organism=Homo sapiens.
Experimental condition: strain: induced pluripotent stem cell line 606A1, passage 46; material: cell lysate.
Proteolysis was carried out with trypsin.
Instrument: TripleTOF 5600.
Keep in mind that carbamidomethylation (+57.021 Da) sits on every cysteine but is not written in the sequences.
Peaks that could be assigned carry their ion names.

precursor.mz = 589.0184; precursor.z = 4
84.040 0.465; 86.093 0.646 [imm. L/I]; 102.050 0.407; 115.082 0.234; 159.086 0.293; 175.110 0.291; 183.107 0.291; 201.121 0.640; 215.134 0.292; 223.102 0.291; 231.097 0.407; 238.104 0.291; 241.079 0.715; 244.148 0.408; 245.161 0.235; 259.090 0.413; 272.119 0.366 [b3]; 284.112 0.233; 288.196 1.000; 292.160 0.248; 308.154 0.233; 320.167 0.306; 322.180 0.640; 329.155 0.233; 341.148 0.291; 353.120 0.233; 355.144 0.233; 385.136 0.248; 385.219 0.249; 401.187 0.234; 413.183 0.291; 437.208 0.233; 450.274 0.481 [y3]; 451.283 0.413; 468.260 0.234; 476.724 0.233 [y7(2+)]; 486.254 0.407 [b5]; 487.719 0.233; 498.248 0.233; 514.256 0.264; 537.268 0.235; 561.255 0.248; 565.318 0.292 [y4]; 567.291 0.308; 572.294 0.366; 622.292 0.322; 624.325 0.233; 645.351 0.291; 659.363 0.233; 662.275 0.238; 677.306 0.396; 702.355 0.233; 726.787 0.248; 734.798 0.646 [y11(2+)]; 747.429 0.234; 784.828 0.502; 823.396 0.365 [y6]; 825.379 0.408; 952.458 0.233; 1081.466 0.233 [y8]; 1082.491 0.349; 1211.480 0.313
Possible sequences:
1. AAELTATQVEEEEEEEDFRK (highly likely, 90%)
Mods: none
Elemental formula: C98H153N25O42
Theoretical neutral mass: 2352.0605 Da
Precursor mass error: -6.8 ppm
Explained intensity: 17%
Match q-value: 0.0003
Protein: WD repeat and HMG-box DNA-binding protein 1 (WDHD1, O75717)
Species: Homo sapiens
Residues whose order the peaks leave open: A1-E3, L4-T5, A6-V9, F18-K20